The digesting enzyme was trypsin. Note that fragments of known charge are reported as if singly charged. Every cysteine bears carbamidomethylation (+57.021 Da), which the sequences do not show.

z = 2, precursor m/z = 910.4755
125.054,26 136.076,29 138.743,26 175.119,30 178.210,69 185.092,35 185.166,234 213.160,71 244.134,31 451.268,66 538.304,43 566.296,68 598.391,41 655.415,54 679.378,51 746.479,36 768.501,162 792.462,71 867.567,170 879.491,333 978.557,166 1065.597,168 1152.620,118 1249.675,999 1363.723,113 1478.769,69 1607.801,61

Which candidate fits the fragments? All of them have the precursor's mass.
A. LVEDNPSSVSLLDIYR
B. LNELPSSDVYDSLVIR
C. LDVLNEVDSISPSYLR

Answer: A
Matched b and y fragment ions: 14 for A, 1 for B and 3 for C.

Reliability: 0.99
Peak labels:
* 136.076 = Imm-Y
* 175.119 = y1
* 185.092 = internal PS
* 185.166 = a2
* 213.160 = b2
* 451.268 = y3
* 566.296 = y4
* 679.378 = y5
* 792.462 = y6
* 879.491 = y7
* 978.557 = y8
* 1065.597 = y9
* 1152.620 = y10
* 1249.675 = y11
* 1363.723 = y12
* 1478.769 = y13
* 1607.801 = y14